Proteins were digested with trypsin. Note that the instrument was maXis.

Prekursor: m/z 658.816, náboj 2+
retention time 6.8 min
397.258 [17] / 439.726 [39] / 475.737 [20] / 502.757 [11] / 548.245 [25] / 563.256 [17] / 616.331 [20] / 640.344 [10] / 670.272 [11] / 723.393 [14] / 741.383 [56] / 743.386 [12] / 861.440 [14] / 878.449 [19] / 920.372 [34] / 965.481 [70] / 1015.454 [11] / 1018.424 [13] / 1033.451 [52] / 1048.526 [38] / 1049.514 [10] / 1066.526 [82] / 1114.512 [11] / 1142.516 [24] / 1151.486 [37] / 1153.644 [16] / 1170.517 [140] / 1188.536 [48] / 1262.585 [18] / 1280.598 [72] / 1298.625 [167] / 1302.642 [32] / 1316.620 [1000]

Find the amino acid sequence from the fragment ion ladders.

The 2+ precursor ion, m/z 658.816, has neutral mass 1315.617 Da.

y ladder from the C-terminus, baseline water + proton = 19.018:
y 397.258: +378.240 = residues not identified by this step
y 640.344: +243.086 = a gap, perhaps D + Q, or E + N, or G + W
y 741.383: +101.039 = T
y 878.449: +137.066 = H
y 965.481: +87.032 = S
y 1066.526: +101.045 = T
Whole peptide (MH+) minus the last y ion: 250.10 = a gap, perhaps S + Y

For the b series, read from the N-terminus and start from a proton (1.007):
b 920.372: +919.365 = residues not identified by this step
b 1033.451: +113.079 = L/I
b 1170.517: +137.066 = H
End of the b ladder to MH+ - H2O: 128.10 = K

That gives [250.10]TSHT[243.086]LHK; these steps do not settle the rest. Read L as L or I.

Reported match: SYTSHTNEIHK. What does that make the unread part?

SY weighs 250.095, for the gap of 250.10.
NE weighs 243.086, for the gap of 243.086.
Calculated mass 1315.616 Da; observed 1315.617 Da.

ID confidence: firm, 99%
Peak annotations: 397.258: y3, 640.344: y5, 741.383: y6, 878.449: y7, 439.726: y7++, 965.481: y8, 1066.526: y9, 920.372: b8, 1033.451: b9, 1170.517: b10, 1048.526: y9-H2O, 1049.514: y9-NH3, 1015.454: b9-H2O, 1142.516: a10, 1316.620: parent